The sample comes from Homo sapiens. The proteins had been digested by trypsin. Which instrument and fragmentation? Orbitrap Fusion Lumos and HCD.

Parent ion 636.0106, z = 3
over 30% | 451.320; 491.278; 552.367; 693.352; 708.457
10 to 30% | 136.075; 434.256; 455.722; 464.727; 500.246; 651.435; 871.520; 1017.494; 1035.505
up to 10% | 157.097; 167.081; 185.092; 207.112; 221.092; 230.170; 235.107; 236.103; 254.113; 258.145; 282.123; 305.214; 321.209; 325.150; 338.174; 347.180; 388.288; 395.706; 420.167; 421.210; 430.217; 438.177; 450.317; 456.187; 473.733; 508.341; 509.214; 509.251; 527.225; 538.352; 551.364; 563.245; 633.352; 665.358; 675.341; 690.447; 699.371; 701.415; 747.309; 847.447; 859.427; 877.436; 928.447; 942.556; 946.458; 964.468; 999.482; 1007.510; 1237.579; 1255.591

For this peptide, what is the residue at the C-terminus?
K, that is, lysine.

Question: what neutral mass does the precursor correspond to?
Using (m/z − 1.00728) × 3, the mass is 1905.010 Da.

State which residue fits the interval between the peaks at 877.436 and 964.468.
A residue mass of 87.032, that of serine (S), matches the observed gap of 87.032.

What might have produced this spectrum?
[TMTpro]-EGW[Oxidation]PSSAYGVTK[TMTpro]
ID confidence: very likely

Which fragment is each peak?
y2 = 552.37, b2 = 491.28, y4 = 708.46, y1 = 451.32, b3 = 693.35, imm(Y) = 136.08, b7-H2O = 1017.49, b1 = 434.26, y3 = 651.44, b7 = 1035.51, y5 = 871.52, b6-H2O = 946.46, b6 = 964.47, intact tag = 305.21, int. YG = 221.09, b5-H2O = 859.43, b9 = 1255.59, b3-H2O = 675.34, b9-H2O = 1237.58, y10-H2O++ = 699.37, a7 = 1007.51, b5 = 877.44, int. YGVT = 421.21, a3 = 665.36, y6 = 942.56, int. GV = 157.10, int. AY-CO = 207.11, int. PS = 185.09, y4-H2O = 690.45, int. PS-H2O = 167.08, int. AY = 235.11, int. GVT = 258.15, int. PSSAYG = 563.25

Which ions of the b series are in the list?
b1, b2, b3, b5, b6, b7 and b9.

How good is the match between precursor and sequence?
Error -1.5 ppm vs. calculated m/z 636.0116.